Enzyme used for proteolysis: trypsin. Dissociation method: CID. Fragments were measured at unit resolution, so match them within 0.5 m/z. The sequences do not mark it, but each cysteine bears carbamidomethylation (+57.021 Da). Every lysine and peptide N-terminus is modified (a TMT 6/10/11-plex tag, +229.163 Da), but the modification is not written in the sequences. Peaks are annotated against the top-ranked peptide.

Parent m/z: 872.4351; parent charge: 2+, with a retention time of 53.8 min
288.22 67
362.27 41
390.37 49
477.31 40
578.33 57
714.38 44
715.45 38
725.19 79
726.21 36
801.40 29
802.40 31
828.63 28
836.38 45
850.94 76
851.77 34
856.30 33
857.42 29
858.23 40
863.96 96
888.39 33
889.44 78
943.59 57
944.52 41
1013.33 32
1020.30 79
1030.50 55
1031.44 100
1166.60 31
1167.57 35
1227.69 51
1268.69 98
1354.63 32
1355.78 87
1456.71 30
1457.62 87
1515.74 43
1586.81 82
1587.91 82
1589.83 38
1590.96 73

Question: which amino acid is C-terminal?
Arginine [R].

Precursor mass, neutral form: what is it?
A neutral mass of 1742.856 Da follows from (m/z − 1.00728) × 2.

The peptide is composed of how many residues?
Residues: 13.

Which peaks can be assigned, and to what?
| m/z | ion |
|---|---|
| 288.22 | y2 |
| 362.27 | a1 |
| 390.37 | b1 |
| 477.31 | b2 |
| 578.33 | b3 |
| 714.38 | y6 |
| 725.19 | b4 |
| 726.21 | b4 isotope |
| 801.40 | y7 |
| 828.63 | a5 |
| 856.30 | b5 |
| 888.39 | y8 |
| 943.59 | b6 |
| 944.52 | b6 isotope |
| 1030.50 | b7 |
| 1166.60 | y10 |
| 1354.63 | y12 |
| 1456.71 | b11 |

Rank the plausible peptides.
CSTFMSSPVTELR
Match confidence: confident

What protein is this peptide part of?
Oxygen-dependent coproporphyrinogen-III oxidase, mitochondrial (Cpox, P36552, Mus musculus), residues 116 to 128.